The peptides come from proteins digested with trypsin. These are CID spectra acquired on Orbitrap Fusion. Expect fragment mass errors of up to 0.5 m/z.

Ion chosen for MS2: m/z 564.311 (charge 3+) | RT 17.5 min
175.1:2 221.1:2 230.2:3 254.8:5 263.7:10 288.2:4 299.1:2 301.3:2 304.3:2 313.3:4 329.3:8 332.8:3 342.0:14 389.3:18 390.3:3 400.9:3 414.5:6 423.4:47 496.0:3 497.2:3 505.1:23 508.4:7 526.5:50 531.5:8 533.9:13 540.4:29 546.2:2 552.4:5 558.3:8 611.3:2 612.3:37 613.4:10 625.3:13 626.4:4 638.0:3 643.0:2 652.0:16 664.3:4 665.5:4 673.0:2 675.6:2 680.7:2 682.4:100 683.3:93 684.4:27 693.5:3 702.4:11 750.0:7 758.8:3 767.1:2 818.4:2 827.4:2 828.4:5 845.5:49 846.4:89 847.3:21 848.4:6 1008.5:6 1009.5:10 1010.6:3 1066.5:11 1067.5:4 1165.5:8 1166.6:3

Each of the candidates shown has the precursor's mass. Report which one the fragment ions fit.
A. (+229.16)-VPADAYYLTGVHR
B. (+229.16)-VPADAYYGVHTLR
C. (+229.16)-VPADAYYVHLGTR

The answer is B, (+229.16)-VPADAYYGVHTLR. Matching the b and y ions to the spectrum gives 15 for A, 25 for B and 16 for C.

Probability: 0.99
Assignments: [(175.1, "y1"), (263.7, "y4++"), (288.2, "y2"), (301.3, "a1"), (313.3, "y5++"), (329.3, "b1"), (332.8, "y6-H2O++"), (342.0, "y6++"), (389.3, "y3"), (390.3, "y3 M+1"), (423.4, "y7++"), (497.2, "b3"), (505.1, "b7++ or y8++"), (526.5, "y4"), (533.9, "b8++"), (540.4, "y9++"), (612.3, "b4"), (613.4, "b4 M+1"), (625.3, "y5"), (626.4, "y5 M+1"), (652.0, "b10++"), (664.3, "y6-H2O"), (682.4, "y6"), (702.4, "b11++"), (750.0, "b12-H2O++"), (758.8, "b12++"), (827.4, "y7-H2O"), (845.5, "y7"), (846.4, "b6"), (847.3, "b6 M+1"), (1008.5, "y8"), (1009.5, "b7"), (1010.6, "b7 M+1"), (1066.5, "b8"), (1067.5, "b8 M+1"), (1165.5, "b9"), (1166.6, "b9 M+1")]